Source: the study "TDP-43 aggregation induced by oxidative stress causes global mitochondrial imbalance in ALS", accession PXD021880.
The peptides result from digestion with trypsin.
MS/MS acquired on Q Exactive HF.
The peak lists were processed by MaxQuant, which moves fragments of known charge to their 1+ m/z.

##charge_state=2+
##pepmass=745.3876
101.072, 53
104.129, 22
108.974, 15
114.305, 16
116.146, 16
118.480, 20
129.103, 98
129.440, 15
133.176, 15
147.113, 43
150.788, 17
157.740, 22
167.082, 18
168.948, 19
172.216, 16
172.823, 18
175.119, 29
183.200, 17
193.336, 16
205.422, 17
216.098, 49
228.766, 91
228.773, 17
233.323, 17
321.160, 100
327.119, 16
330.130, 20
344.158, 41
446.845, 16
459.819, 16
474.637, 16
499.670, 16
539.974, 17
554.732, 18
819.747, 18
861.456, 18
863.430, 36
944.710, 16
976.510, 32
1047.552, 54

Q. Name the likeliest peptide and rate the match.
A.
1. TNQVAIAQTLEC(+71.04)K (very likely)

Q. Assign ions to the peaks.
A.
147.113  y1
321.160  y2
863.430  y7
976.510  y8
1047.552  y9
216.098  b2
344.158  b3
129.103  y1-H2O
101.072  imm Q

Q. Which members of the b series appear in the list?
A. b2 and b3.